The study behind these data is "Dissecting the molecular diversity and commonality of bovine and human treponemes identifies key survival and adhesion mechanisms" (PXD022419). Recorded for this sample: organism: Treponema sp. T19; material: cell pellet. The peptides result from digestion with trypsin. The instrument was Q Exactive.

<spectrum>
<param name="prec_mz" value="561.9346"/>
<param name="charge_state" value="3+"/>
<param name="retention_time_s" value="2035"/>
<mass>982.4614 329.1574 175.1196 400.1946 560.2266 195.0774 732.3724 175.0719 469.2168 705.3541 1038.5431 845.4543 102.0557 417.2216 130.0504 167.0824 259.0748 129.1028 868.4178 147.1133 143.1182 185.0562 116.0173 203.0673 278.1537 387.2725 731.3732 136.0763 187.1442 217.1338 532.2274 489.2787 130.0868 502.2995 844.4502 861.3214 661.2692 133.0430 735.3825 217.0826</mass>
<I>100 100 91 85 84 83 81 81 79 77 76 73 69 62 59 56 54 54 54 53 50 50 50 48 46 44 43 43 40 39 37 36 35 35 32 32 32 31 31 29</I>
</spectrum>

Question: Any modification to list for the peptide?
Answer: None.

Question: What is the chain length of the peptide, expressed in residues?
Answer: Length: 15 residues.

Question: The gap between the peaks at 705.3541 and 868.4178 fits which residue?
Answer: Peak-to-peak difference 163.0637; matches tyrosine (Y), residue mass 163.0633.

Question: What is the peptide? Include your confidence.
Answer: DSDTIAVNYTDEKGR
Probability correct: 0.99
Runners-up: -

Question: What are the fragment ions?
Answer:
102.0557 imm E
136.0763 imm Y
175.0719 a2
175.1196 y1
185.0562 b2-H2O
203.0673 b2
489.2787 y4
532.2274 b5
705.3541 y6
868.4178 y7
982.4614 y8

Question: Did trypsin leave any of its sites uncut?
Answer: Uncut after K13; total 1.